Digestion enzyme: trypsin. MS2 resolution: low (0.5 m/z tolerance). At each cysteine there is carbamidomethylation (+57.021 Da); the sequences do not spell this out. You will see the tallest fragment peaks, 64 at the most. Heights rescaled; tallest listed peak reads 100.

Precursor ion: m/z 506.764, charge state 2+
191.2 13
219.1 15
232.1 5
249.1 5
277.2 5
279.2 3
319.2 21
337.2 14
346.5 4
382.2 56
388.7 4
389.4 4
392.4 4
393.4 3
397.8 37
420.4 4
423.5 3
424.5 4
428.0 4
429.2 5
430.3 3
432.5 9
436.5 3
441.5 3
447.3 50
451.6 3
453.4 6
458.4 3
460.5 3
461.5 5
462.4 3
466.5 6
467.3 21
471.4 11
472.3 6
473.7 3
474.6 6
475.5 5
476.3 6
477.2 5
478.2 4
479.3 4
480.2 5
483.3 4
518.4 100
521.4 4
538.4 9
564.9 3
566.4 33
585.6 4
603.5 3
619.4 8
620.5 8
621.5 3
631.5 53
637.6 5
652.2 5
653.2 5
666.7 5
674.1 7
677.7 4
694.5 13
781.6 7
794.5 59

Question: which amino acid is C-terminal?
R, that is, arginine.

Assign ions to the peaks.
232.1 y2, 319.2 y3, 447.3 y4, 518.4 y5, 631.5 y6, 794.5 y7, 397.8 y7(2+), 471.4 y8(2+), 219.1 b2, 382.2 b3, 566.4 b5, 694.5 b6, 191.2 a2, 467.3 a4, 538.4 a5

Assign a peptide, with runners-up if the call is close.
AFYLAQSGR
Est. probability: 0.99
Also possible: none

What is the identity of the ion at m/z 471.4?
The peak at m/z 471.4 is the ion y8(2+), which here means the last 8 residues (FYLAQSGR), charge 2+.

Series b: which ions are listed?
b2, b3, b5 and b6.